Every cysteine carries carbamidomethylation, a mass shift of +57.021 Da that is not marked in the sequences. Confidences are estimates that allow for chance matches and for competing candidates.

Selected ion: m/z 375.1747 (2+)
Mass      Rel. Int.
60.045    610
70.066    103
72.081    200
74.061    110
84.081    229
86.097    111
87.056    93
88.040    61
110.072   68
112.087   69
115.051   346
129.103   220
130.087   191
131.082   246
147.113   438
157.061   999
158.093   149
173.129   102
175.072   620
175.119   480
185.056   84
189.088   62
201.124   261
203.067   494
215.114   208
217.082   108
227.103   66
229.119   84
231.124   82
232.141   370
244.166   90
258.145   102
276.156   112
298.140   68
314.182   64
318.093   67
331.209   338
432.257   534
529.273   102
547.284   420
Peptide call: SDDTVGR - almost certain, 99%
Elemental formula: C28H48N10O14
Calculated mass: 748.3351 Da
Precursor error: -0.4 ppm
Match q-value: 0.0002
Observed mass: 748.335 Da
Labelled peaks:
- 60.045: a1
- 72.081: imm V
- 74.061: imm T
- 88.040: imm D
- 112.087: imm R-NH3
- 158.093: y1-NH3
- 173.129: TV-CO internal
- 175.072: a2
- 175.119: y1
- 185.056: b2-H2O
- 189.088: DT-CO internal
- 201.124: TV internal
- 203.067: b2
- 215.114: y2-NH3
- 217.082: DT internal
- 232.141: y2
- 258.145: TVG internal
- 314.182: y3-NH3
- 318.093: b3
- 331.209: y3
- 432.257: y4
- 529.273: y5-H2O
- 547.284: y5

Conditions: Sample organism: Staphylococcus aureus. Sample conditions: strain: SA191REV (sequence type 239); material: cells; medium: LB. Digestion was done with trypsin. Acquired on Q Exactive HF.